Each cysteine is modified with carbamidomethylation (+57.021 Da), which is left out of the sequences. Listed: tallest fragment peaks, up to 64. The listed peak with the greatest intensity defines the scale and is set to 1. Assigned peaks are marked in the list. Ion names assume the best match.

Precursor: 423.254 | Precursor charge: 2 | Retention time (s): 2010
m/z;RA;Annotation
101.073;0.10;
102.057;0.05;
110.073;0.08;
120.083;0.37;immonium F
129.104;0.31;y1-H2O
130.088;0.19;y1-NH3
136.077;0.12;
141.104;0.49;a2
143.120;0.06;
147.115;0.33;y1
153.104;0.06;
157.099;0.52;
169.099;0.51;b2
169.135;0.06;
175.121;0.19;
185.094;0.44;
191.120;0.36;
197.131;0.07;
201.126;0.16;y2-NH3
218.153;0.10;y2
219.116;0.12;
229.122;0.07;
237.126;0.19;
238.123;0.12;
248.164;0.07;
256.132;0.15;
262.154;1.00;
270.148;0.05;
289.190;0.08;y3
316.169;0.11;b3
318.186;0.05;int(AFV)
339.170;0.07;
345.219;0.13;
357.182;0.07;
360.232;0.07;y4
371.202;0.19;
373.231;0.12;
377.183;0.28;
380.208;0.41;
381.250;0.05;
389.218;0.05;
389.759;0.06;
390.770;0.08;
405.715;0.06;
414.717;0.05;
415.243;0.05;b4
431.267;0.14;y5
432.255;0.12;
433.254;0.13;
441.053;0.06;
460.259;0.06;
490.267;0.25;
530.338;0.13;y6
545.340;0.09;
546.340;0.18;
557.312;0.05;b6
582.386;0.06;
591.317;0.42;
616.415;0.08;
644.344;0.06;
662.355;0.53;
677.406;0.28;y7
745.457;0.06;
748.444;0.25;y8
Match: PAFVAAAAK [high]
Modifications: none
Elemental formula: C40H64N10O10
Monoisotopic mass: 844.4807 Da
Share of listed intensity explained: 33%
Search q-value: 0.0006
Precursor neutral mass: 844.493 Da
Peptide ends: one end was not made by the enzyme

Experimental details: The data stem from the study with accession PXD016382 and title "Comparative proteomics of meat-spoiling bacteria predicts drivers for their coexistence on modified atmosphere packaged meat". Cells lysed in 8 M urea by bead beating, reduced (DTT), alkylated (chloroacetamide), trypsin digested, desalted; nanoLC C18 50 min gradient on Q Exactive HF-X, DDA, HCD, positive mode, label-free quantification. Experimental condition: material: bacterial cells; medium: meat simulation medium; time: exponential growth phase. The protein sample was treated with trypsin for digestion. Mass spectrometer: Q Exactive HF-X. Fragmentation method: HCD.